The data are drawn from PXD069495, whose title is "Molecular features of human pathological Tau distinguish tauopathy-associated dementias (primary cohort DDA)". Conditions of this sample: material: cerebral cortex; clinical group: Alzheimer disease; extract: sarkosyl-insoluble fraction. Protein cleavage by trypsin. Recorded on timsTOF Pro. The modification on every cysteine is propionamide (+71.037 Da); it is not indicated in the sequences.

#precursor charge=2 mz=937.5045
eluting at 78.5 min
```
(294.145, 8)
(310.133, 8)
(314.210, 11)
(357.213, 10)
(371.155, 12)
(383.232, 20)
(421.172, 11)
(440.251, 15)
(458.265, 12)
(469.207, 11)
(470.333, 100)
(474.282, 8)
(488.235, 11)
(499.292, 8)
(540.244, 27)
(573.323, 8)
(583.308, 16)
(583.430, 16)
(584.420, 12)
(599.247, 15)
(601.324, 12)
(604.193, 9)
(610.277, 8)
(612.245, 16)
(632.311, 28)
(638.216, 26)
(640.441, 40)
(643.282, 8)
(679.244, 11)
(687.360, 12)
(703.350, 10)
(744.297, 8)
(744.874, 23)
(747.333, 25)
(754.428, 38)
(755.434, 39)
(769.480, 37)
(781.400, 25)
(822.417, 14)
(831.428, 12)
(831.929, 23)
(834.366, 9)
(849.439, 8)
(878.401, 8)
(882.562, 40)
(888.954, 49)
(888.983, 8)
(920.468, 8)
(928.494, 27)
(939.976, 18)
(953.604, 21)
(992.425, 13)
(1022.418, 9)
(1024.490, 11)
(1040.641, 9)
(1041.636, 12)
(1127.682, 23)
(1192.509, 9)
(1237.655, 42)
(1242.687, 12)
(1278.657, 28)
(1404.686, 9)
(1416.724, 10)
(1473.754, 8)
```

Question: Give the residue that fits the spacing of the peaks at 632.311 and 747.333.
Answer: The separation is 115.022, consistent with aspartate (D) at residue mass 115.027.

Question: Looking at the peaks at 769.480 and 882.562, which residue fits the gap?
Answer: With a residue mass of 113.084, leucine or isoleucine (L/I) matches the gap of 113.082.

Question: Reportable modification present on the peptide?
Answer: No, none.

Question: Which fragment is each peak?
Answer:
y(4) 470.333
y(6) 640.441
y(7) 769.480
y(8) 882.562
y(9) 953.604
y(10) 1040.641
y(11) 1127.682
y(12) 1242.687
y(13) 1416.724
y(14) 1473.754
y(16)^2 831.428
b(3) 314.210
b(5) 458.265
b(6) 632.311
b(7) 747.333
b(8) 834.366
b(10) 992.425
b(14) 1404.686
y(16)-18^2 822.417
b(4)-18 383.232
b(5)-18 440.251
precursor-18^2 928.494
y(16)^2+i 831.929
y(10)+i 1041.636

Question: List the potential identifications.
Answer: {"VLTSGCDSSALEGLPLIK": "near certain, 99%"}